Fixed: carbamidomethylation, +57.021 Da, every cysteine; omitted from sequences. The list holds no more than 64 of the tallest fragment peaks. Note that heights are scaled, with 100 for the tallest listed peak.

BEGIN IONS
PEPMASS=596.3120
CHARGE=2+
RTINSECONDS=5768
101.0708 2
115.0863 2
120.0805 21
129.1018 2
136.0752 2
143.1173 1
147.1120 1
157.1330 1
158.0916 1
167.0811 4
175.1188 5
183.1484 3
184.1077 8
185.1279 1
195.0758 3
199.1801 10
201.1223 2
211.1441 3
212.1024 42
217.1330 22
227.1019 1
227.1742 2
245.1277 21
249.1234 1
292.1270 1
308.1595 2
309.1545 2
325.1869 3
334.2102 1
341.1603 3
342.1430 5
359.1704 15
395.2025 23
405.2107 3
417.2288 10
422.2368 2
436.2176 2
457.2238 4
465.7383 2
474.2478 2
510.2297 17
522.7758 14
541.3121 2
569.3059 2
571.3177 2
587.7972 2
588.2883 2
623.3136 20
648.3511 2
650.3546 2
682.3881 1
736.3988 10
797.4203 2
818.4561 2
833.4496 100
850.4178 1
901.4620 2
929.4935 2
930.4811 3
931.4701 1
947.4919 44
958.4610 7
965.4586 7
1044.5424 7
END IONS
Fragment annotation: 120.0805 = imm F, 136.0752 = imm Y, 158.0916 = y1-NH3, 175.1188 = y1, 183.1484 = int(PL-CO), 184.1077 = int(PN-CO), 199.1801 = int(LL-CO), 211.1441 = int(PL), 212.1024 = int(PN), 217.1330 = a2, 227.1742 = int(LL), 245.1277 = b2, 309.1545 = int(PNP), 325.1869 = int(NPL), 341.1603 = b3-H2O, 342.1430 = b3-NH3, 359.1704 = b3, 395.2025 = y3, 417.2288 = y7++, 422.2368 = int(PNPL), 465.7383 = y8-NH3++, 474.2478 = y8++, 510.2297 = y4, 522.7758 = y9++, 541.3121 = a5, 569.3059 = b5, 587.7972 = precursor-NH3++, 623.3136 = y5, 682.3881 = b6, 736.3988 = y6, 797.4203 = b7, 833.4496 = y7, 947.4919 = y8, 1044.5424 = y9
Suggested sequence: FPNPLLDGYR
Conf.: 0.99
Calculated monoisotopic mass: 1190.6084 Da; Precursor error: +0.9 ppm; Share of listed intensity explained: 86%; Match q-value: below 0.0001; Precursor neutral mass: 1190.609 Da; Residues whose order the peaks leave open: G8-Y9

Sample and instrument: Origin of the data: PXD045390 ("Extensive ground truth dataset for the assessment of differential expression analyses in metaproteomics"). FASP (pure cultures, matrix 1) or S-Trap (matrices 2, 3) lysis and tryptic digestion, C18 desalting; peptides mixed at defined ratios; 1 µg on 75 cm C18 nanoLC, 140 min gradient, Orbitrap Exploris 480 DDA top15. Proteins were proteolysed with trypsin. The instrument was Orbitrap Exploris 480, and the fragmentation method was HCD.